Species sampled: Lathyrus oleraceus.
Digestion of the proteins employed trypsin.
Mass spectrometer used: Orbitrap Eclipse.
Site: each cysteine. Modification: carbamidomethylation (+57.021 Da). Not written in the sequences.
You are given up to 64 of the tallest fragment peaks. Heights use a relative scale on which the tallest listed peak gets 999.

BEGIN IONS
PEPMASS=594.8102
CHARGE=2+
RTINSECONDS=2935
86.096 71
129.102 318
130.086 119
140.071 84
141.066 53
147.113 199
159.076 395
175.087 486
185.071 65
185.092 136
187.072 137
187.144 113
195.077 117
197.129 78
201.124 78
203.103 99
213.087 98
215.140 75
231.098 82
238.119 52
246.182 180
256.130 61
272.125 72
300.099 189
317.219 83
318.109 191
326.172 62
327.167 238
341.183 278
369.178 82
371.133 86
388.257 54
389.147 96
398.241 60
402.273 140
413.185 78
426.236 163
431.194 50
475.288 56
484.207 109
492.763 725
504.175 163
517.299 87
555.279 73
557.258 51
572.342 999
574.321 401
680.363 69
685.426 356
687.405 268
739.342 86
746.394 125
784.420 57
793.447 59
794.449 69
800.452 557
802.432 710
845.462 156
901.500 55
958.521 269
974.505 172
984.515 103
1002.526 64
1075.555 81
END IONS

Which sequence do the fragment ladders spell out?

The 2+ precursor at m/z 594.8102 corresponds to a neutral mass of 1187.606 Da.

y series | from C-terminus | start H2O + H+ (19.018):
y1 147.113: +128.095 = K
y2 246.182: +99.069 = V
y? 402.273: +156.091 = a gap (could be R, or G + V, in either order)
y? 517.299: +115.026 = D
y? 574.321: +57.022 = G
y? 687.405: +113.084 = L/I
y? 802.432: +115.027 = D
y? 901.500: +99.068 = V
y? 958.521: +57.021 = G
Step from the final y ion to the whole peptide (MH+): 230.09 = a gap (could be E + T, or M + V, in either order)

Reading, N- to C-terminus: [gap 230.09]GVDLGD[gap 156.091]VK (unresolved stretches are given as masses). L is written for L/I.

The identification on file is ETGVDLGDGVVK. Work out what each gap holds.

230.09: ET, 230.090 by calculation
156.091: GV, 156.090 by calculation
The whole peptide comes to 1187.603 Da, against 1187.606 measured.

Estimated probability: 99%
Marked peaks: 147.113: y1+; 246.182: y2+; 402.273: y4+; 517.299: y5+; 574.321: y6+; 687.405: y7+; 802.432: y8+; 901.500: y9+; 958.521: y10+; 231.098: b2+; 129.102: y1-H2O+; 130.086: y1-NH3+; 784.420: y8-H2O+; 213.087: b2-H2O+; 369.178: b4-H2O+; 484.207: b5-H2O+; 203.103: a2+; 272.125: GVD internal; 86.096: immonium L/I